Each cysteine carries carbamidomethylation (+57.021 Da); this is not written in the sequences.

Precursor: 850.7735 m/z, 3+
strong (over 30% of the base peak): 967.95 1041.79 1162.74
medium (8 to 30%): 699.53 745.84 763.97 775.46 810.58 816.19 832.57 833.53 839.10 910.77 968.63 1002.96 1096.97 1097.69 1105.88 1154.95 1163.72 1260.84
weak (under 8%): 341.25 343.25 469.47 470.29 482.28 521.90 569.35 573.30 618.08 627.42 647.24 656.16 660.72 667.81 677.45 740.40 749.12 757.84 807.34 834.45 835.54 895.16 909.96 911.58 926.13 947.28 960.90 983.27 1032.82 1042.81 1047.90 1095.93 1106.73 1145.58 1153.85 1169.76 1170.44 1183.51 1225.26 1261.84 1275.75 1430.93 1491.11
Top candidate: LLNQFDTVEGVYEHLDEISGK[+8.0142]K[+8.0142]
Probability: 0.99
Modified residues: a heavy SILAC label on K21 and a heavy SILAC label on K22
Monoisotopic mass: 2549.2984 Da
Mass error: +0.1 ppm
Explained intensity: 52%
Cleavages seen: 9 of 21
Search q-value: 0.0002
Protein match: DNA polymerase I (polA, A0A0H3K8Y7)
Residues: 204-225
Neutral mass: 2549.299 Da
Order taken from the database: E9-V11, Y12-D16, E17-K22
Assignments:
341.25	b(3)
469.47	b(4)
667.81	y(11)²⁺
677.45	y(6)
745.84	y(13)²⁺ or b(13)-H2O²⁺
775.46	y(7)-NH3 or y(20)³⁺
810.58	y(14)²⁺
832.57	b(7)
910.77	y(16)²⁺
967.95	y(17)²⁺
1041.79	y(18)²⁺
1096.97	y(19)-H2O²⁺ or y(19)-NH3²⁺
1105.88	y(19)²⁺
1162.74	y(20)²⁺

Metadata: Taxonomy: Staphylococcus aureus subsp. aureus str. Newman. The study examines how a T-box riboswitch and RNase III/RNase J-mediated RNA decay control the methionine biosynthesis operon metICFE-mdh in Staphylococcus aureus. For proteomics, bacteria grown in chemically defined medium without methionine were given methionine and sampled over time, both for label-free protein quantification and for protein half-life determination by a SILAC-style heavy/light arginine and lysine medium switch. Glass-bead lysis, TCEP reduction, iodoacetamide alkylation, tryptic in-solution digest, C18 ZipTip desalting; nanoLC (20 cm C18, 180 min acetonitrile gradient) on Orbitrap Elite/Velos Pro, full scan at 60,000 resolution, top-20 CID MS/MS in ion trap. Sample details: strain: Newman; material: cells; medium: chemically defined medium without methionine; treatment: methionine addition after methionine deprivation; dose: 10 mM methionine. Digest: trypsin. Fragment m/z values are accurate only to about 0.5.